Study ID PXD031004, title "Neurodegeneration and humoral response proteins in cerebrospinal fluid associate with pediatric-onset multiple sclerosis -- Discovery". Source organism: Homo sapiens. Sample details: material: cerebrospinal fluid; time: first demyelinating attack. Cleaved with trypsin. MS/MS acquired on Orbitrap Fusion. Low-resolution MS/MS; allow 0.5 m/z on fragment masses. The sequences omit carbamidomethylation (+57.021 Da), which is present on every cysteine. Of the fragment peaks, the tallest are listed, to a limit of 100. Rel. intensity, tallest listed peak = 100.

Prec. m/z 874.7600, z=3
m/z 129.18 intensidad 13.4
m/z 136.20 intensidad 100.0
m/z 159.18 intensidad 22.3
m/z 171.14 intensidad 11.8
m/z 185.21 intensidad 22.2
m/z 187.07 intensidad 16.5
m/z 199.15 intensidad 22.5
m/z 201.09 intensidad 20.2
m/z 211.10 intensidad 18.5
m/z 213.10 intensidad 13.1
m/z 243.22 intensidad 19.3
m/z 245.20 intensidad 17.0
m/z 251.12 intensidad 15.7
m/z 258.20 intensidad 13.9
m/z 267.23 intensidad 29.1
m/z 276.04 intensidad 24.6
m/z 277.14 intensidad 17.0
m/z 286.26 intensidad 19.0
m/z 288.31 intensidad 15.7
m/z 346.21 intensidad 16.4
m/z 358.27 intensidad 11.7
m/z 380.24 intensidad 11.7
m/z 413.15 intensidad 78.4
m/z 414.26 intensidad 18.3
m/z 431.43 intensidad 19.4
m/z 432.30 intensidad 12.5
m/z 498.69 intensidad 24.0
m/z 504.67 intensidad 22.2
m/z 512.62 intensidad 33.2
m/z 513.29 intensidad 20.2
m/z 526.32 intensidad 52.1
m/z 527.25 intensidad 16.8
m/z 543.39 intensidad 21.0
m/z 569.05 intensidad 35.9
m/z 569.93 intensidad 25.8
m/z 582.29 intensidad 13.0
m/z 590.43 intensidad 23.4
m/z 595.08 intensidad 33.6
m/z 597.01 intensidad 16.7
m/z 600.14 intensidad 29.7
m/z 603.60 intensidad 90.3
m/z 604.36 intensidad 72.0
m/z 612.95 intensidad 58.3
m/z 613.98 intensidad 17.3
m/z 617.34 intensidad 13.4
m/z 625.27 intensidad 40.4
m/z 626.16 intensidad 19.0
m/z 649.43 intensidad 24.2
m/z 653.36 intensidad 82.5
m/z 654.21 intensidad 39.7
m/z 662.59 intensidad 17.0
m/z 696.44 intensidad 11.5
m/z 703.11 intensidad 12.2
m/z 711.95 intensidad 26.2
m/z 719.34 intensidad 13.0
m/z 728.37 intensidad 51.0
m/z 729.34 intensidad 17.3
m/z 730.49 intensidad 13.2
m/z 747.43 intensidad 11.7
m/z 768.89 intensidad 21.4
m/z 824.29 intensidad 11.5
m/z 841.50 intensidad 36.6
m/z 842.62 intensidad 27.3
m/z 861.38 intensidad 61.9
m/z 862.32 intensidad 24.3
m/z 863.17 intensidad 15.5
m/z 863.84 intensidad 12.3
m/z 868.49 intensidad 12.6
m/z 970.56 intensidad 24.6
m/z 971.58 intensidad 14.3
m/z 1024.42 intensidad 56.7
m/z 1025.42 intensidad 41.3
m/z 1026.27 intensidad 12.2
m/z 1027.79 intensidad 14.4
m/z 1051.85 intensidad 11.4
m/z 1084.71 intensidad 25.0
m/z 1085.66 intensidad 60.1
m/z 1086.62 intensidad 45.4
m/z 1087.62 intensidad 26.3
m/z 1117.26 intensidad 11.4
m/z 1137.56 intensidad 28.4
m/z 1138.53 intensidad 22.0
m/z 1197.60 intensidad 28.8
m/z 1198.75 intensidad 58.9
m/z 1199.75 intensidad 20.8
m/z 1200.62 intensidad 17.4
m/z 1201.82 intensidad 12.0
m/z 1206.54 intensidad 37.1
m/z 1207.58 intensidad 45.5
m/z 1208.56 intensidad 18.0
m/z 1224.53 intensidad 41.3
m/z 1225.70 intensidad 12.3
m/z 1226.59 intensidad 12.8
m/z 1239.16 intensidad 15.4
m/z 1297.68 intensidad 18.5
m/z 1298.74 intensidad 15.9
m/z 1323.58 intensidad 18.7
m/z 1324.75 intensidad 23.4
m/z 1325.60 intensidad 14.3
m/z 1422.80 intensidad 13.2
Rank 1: DSFKHLIGGLDDVSNKAYEDAEAK (prob. 99%)
PTMs: none | Calculated mass: 2621.2609 Da | Precursor error: -1.0 ppm | Observed mass: 2621.258 Da
Peak annotations: 267.23 -> y5++, 413.15 -> y7++, 1024.42 -> y9, 1324.75 -> y12, 1137.56 -> y21++, 728.37 -> b6, 841.50 -> b7, 863.84 -> b16++, 129.18 -> y1-H2O, 136.20 -> imm. Y, 729.34 -> b6 iso1, 1025.42 -> y9 iso1, 1325.60 -> y12 iso1